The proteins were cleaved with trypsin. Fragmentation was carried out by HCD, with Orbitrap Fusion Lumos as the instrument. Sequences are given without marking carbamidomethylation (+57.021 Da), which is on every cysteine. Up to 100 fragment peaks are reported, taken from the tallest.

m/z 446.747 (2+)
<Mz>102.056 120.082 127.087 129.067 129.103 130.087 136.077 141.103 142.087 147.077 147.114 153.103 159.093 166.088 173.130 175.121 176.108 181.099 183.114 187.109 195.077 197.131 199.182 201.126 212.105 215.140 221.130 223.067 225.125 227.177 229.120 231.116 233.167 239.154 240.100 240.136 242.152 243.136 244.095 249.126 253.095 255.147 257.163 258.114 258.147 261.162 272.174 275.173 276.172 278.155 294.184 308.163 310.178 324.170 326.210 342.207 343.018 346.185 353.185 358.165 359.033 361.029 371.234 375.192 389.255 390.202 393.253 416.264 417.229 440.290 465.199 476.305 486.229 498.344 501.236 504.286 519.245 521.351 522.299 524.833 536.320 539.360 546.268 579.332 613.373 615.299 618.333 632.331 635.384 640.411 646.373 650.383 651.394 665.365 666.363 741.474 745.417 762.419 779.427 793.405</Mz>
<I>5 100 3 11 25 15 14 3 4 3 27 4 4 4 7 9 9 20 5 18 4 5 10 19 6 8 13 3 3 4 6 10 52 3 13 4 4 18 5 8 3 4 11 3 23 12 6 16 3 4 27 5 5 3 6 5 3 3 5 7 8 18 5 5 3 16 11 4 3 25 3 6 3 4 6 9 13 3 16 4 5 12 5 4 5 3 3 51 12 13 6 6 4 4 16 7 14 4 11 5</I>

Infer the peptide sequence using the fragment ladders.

Precursor neutral mass is 891.479 Da (m/z 446.747, charge state 2+).

y ladder as read from the C-terminus, with water plus a proton (19.018) as the base:
y1 147.114: +128.096 = K
y2 275.173: +128.059 = Q
y3 390.202: +115.029 = D
y4 519.245: +129.043 = E
y5 632.331: +113.086 = L/I
y6 745.417: +113.086 = L/I
Last y -> MH+ (whole peptide): 147.07 = F

Record: peptide FLLEDQK, matched; mass 891.470 Da, calculated. Telling L from I takes more than these masses.

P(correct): 99%
Ion assignments:
* 147.11 = y1
* 275.17 = y2
* 390.20 = y3
* 519.25 = y4
* 632.33 = y5
* 745.42 = y6
* 261.16 = b2
* 129.10 = y1-H2O
* 130.09 = y1-NH3
* 257.16 = y2-H2O
* 258.15 = y2-NH3
* 501.24 = y4-H2O
* 615.30 = y5-NH3
* 233.17 = a2
* 358.17 = LED internal
* 102.06 = imm E
* 120.08 = imm F